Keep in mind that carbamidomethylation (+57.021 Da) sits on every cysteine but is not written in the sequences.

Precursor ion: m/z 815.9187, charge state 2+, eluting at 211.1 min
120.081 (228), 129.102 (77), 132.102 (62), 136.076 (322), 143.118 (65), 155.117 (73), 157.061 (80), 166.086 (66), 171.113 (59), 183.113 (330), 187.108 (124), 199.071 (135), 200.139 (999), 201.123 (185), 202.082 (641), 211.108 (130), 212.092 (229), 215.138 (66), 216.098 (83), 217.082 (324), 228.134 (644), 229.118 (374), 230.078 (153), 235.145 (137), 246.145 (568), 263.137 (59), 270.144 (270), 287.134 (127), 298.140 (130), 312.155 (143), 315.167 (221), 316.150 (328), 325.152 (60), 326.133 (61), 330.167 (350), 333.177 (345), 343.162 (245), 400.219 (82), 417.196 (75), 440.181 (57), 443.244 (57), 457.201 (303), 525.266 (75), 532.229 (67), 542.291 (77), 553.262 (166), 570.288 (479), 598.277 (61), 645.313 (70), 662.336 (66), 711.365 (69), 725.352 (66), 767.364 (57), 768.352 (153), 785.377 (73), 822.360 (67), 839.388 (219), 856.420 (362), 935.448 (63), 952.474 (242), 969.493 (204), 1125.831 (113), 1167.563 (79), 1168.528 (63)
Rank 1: NLDNLSQALSELSNL 0.99
Error: +1.1 ppm
Intensity explained: 78%
Backbone bonds with an ion: 10 of 14
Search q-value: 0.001
Protein: Hemoglobin alpha, subunit D (HBAD, A0A674HCY7)
Protein's organism: Taeniopygia guttata
Neutral mass: 1629.823 Da
Peptide ends: one end was not made by the enzyme
Stretches of unproven order: N1-L2, S6-Q7, S10-L12
Peak labels:
132.102 → y(1)
183.113 → internal LS-18
199.071 → internal SE-18
200.139 → a(2)
201.123 → internal LS
202.082 → internal SN
211.108 → b(2)-17
216.098 → internal SQ
217.082 → internal SE
228.134 → b(2)
229.118 → y(2)-17
230.078 → internal DN
246.145 → y(2)
287.134 → internal SQA
312.155 → internal LSE-18
315.167 → a(3)
316.150 → y(3)-17
325.152 → b(3)-18
326.133 → b(3)-17
330.167 → internal LSE
333.177 → y(3)
343.162 → b(3)
400.219 → internal LSQA
417.196 → internal SELS
440.181 → b(4)-17
457.201 → b(4)
542.291 → a(5)
553.262 → b(5)-17
570.288 → b(5)
645.313 → y(6)-17
662.336 → y(6)
767.364 → b(7)-18
768.352 → b(7)-17
785.377 → b(7)
839.388 → b(8)-17
856.420 → b(8)
952.474 → b(9)-17
969.493 → b(9)
1167.563 → b(11)-18

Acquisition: Source organism: Taeniopygia guttata. Recorded for this sample: run type: fraction series; extract: RIPA buffer protein extract, SDS-PAGE in-gel tryptic digest. The protein sample was treated with trypsin for digestion. How were the spectra acquired? On Q Exactive, using HCD.